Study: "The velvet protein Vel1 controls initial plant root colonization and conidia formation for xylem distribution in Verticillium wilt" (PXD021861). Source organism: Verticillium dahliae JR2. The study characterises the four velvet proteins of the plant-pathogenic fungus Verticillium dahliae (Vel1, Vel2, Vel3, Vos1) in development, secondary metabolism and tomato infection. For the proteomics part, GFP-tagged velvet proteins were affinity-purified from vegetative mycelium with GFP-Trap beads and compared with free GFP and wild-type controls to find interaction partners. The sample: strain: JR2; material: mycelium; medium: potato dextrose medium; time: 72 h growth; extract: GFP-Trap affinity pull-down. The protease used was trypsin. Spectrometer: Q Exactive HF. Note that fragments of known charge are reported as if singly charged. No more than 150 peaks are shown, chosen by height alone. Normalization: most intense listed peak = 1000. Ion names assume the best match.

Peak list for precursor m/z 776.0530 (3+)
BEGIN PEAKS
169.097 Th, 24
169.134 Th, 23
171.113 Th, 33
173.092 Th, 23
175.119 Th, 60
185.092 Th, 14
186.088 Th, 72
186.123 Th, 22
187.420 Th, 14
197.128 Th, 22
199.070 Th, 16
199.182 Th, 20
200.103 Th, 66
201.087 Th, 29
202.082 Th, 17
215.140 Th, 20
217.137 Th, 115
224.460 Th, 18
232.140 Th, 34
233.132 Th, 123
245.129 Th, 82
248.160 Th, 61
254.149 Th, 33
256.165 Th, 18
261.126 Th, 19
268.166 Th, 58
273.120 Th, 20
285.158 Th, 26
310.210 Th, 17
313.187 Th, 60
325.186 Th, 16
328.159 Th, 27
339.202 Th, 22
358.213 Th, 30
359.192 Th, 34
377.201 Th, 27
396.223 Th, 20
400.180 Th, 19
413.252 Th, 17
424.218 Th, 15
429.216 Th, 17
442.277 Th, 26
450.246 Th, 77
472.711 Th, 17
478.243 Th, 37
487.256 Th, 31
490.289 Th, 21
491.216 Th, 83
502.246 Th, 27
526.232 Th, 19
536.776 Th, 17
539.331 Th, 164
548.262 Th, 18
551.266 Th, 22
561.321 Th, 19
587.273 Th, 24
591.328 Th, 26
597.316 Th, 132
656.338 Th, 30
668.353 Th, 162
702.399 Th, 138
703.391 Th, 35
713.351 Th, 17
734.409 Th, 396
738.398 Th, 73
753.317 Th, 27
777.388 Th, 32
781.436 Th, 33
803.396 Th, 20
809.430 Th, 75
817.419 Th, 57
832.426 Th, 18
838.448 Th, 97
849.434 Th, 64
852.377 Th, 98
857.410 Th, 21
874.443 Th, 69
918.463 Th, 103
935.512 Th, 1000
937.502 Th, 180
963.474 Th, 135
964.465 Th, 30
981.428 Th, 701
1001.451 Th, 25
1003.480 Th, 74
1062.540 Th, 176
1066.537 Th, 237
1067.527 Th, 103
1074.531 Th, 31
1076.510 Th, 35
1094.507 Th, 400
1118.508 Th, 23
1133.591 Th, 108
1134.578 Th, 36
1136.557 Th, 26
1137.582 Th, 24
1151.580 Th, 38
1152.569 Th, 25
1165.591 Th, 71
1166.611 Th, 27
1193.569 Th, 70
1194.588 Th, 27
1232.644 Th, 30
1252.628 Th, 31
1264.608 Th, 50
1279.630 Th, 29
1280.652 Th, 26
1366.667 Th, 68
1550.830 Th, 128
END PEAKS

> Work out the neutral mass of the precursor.
From (m/z − 1.00728) × 3 we get 2325.137 Da.

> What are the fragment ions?
| m/z | ion |
|---|---|
| 248.160 | y2 +TK |
| 377.201 | y3 +E |
| 490.289 | y4 +I |
| 734.409 | y6 +PF |
| 849.434 | y7 +D |
| 963.474 | y8 +N |
| 1062.540 | y9 +V |
| 1133.591 | y10 +A |
| 1232.644 | y11 +V |
| 186.088 | b2 +NA |
| 285.158 | b3 +V |
| 551.266 | b5 +EH |
| 753.317 | b7 +SD |
| 852.377 | b8 +V |
| 981.428 | b9 +E |
| 491.216 | b9++ |
| 1094.507 | b10 +I |
| 1193.569 | b11 +V |
| 1264.608 | b12 +A |
| 359.192 | y3-H2O |
| 1076.510 | b10-H2O |
| 358.213 | internal PFI |
| 400.180 | internal AVND |
| 487.256 | internal PFIE |

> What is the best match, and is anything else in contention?
  NAVEHSDVEIVAVNDPFIETK: 99%

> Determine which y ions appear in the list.
y2, y3, y4, y6, y7, y8, y9, y10 and y11.

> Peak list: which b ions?
b2, b3, b5, b7, b8, b9, b10, b11 and b12.